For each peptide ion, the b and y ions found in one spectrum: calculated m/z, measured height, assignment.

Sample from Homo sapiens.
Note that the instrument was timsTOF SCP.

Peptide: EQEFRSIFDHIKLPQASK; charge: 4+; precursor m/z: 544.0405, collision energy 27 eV
265.65; 0.51 <y5 2+> / 322.19; 0.10 <y6 2+> / 433.24; 0.80 <y4> / 442.78; 0.69 <y8 2+> / 511.31; 1.00 <y9 2+> / 530.29; 0.49 <y5> /
568.82; 0.69 <y10 2+> / 576.77; 0.64 <b9 2+> / 642.36; 0.71 <y11 2+> / 643.38; 0.64 <y6> / 765.89; 0.70 <b12 2+> / 771.47; 0.63 <y7> /
1021.62; 0.50 <y9> / 1152.53; 0.44 <b9>

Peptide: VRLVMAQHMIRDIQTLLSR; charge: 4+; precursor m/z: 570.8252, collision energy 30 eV
375.24; 0.42 <y3> / 468.27; 0.68 <b8 2+> / 488.32; 0.31 <y4> / 551.32; 0.76 <y9 2+> / 589.37; 0.57 <y5> / 590.33; 0.86 <b10 2+> /
599.37; 1.00 <b5> / 607.86; 0.60 <y10 2+> / 668.38; 0.87 <b11 2+> / 670.41; 0.40 <b6> / 673.38; 0.68 <y11 2+> / 717.43; 0.42 <y6> /
725.89; 0.30 <b12 2+> / 782.43; 0.64 <b13 2+> / 798.47; 0.34 <b7> / 830.51; 0.23 <y7> / 945.54; 0.40 <y8>

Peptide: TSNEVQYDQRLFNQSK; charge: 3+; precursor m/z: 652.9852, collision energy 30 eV
234.14; 0.05 <y2> / 303.13; 0.06 <b3> / 312.16; 0.07 <y5 2+> / 362.20; 0.06 <y3> / 368.70; 0.09 <y6 2+> / 432.17; 0.46 <b4> /
446.75; 0.14 <y7 2+> / 476.25; 0.19 <y4> / 510.78; 0.30 <y8 2+> / 531.24; 0.21 <b5> / 568.30; 0.11 <y9 2+> / 623.31; 0.15 <y5> /
649.83; 0.34 <y10 2+> / 659.30; 0.08 <b6> / 713.86; 0.77 <y11 2+> / 736.40; 0.05 <y6> / 763.39; 1.00 <y12 2+> / 798.38; 0.07 <b13 2+> /
822.36; 0.09 <b7> / 827.91; 0.26 <y13 2+> / 884.93; 0.87 <y14 2+> / 892.50; 0.06 <y7> / 928.45; 0.18 <y15 2+> / 937.39; 0.04 <b8> /
1020.56; 0.08 <y8> / 1135.59; 0.06 <y9> / 1298.65; 0.04 <y10> / 1426.71; 0.01 <y11> / 1481.70; 0.06 <b12>

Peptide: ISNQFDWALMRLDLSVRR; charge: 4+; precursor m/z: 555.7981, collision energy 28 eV
315.71; 0.65 <y5 2+> / 507.81; 0.68 <y8 2+> / 517.32; 1.00 <y4> / 573.33; 0.79 <y9 2+> / 630.40; 0.52 <y5> / 665.39; 0.72 <y11 2+> /
758.43; 0.24 <y12 2+> / 815.95; 0.65 <y13 2+> / 858.52; 0.13 <y7> / 889.48; 0.70 <y14 2+>

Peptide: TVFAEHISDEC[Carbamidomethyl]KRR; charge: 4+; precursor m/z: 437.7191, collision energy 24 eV
348.19; 0.54 <b3> / 374.70; 0.52 <y5 2+> / 475.73; 0.45 <y7 2+> / 532.27; 1.00 <y8 2+> / 600.80; 0.72 <y9 2+> / 619.35; 0.61 <y4> /
665.32; 0.50 <y10 2+> / 700.84; 0.51 <y11 2+> / 709.32; 0.17 <b12 2+> / 748.39; 0.39 <y5> / 950.45; 0.57 <y7> / 1063.53; 0.27 <y8>

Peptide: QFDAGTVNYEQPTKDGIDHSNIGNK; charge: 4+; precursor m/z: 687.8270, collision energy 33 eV
216.13; 0.36 <y4 2+> / 261.16; 0.36 <y2> / 318.18; 0.51 <y3> / 385.20; 0.70 <y7 2+> / 391.16; 0.12 <b3> / 431.26; 0.29 <y4> /
442.71; 0.36 <y8 2+> / 499.26; 1.00 <y9 2+> / 519.22; 0.16 <b5> / 527.77; 0.31 <y10 2+> / 545.30; 0.18 <y5> / 585.28; 0.32 <y11 2+> /
620.27; 0.16 <b6> / 632.34; 0.43 <y6> / 649.33; 0.31 <y12 2+> / 699.85; 0.48 <y13 2+> / 719.34; 0.16 <b7> / 748.38; 0.38 <y14 2+> /
769.40; 0.30 <y7> / 812.41; 0.20 <y15 2+> / 876.93; 0.24 <y16 2+> / 884.42; 0.12 <y8> / 958.46; 0.30 <y17 2+> / 990.45; 0.10 <b18 2+> /
997.51; 0.06 <y9> / 1015.48; 0.23 <y18 2+> / 1065.02; 0.25 <y19 2+> / 1115.54; 0.12 <y20 2+> / 1169.55; 0.19 <y11>

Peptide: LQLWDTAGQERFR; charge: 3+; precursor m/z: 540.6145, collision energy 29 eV
242.15; 0.30 <b2> / 355.23; 0.28 <b3> / 368.20; 0.29 <y5 2+> / 432.23; 0.23 <y7 2+> / 482.75; 1.00 <y8 2+> / 540.27; 0.13 <y9 2+> /
541.31; 0.13 <b4> / 633.30; 0.91 <y10 2+> / 656.34; 0.21 <b5> / 689.85; 0.50 <y11 2+> / 753.88; 0.33 <y12 2+> / 792.41; 0.11 <y6> /
863.45; 0.40 <y7> / 1079.52; 0.15 <y9>